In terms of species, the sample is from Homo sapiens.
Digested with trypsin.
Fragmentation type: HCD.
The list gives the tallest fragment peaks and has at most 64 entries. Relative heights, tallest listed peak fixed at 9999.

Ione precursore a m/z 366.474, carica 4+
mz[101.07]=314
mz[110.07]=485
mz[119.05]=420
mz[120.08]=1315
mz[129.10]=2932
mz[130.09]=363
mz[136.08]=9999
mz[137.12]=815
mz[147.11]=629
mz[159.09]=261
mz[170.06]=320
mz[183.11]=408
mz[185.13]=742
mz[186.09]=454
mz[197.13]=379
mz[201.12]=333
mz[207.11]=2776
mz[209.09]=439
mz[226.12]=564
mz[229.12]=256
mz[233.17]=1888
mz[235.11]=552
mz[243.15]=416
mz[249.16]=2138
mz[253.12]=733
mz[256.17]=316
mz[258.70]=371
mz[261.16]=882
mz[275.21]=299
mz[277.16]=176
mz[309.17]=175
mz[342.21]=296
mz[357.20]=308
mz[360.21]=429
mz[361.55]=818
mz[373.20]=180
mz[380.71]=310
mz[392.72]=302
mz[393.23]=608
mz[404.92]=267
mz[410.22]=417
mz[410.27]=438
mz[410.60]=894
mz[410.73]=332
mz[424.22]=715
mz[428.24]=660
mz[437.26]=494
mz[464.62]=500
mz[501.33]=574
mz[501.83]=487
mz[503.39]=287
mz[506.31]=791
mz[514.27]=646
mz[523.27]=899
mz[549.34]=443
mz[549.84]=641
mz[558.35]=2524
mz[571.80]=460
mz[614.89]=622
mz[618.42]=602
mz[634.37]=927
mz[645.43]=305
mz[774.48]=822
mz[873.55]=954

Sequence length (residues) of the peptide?
Residue count: 12.

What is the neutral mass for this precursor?
1461.867 Da = 4 × (m/z − 1.00728).

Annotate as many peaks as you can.
129.10  y_1-H2O
130.09  y_1-NH3
136.08  immonium Y
147.11  y_1
201.12  int VE-CO
207.11  a_2
229.12  int VE
235.11  b_2
243.15  int NK
249.16  int YI-CO
258.70  y_4 2+
275.21  y_2
277.16  int YI
342.21  int NKV
410.27  y_10 3+
464.62  y_11 3+
501.33  y_8 2+
549.34  y_9-H2O 2+
549.84  y_9-NH3 2+
558.35  y_9 2+
614.89  y_10 2+
645.43  y_5
774.48  y_6
873.55  y_7

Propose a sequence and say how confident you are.
AYINKVEELKKK
ID confidence: high
Alternative assignments: n/a

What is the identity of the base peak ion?
The peak at m/z 136.08 is immonium Y: the immonium ion of tyrosine.

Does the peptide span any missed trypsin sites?
3, after K5, K10 and K11.

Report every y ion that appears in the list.
y1, y2, y4, y5, y6, y7, y8, y9, y10 and y11.

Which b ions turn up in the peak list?
b2.